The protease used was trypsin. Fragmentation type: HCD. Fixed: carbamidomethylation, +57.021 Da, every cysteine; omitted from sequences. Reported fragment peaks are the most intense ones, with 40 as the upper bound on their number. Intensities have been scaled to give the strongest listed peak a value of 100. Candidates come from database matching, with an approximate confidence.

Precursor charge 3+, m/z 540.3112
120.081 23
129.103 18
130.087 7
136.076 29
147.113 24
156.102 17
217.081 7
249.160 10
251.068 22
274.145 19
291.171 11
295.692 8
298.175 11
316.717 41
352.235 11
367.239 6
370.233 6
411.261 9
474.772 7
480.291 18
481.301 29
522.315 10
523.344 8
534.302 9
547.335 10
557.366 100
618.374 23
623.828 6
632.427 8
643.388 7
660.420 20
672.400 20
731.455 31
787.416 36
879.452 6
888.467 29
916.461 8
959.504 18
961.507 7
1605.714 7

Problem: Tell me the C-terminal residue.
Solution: K, lysine.

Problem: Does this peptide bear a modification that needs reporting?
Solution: No reportable modification.

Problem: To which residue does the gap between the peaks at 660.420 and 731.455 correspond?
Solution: The residue matching the gap of 71.035 is alanine (A), residue mass 71.037.

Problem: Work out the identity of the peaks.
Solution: 147.11 -> y1 +K; 557.37 -> y5; 672.40 -> y6 +D; 787.42 -> y7 +D; 888.47 -> y8 +T; 959.50 -> y9 +A; 547.34 -> b4; 660.42 -> b5 +L; 731.46 -> b6 +A; 623.83 -> b11²⁺; 129.10 -> y1-H2O; 130.09 -> y1-NH3; 643.39 -> b5-NH3; 632.43 -> a5; 534.30 -> precursor-H2O³⁺; 217.08 -> internal TD; 298.18 -> internal PSL; 411.26 -> internal PSLL; 136.08 -> immonium Y

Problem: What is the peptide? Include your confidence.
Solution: {"KRVYLATDDPSLLK": "99%"}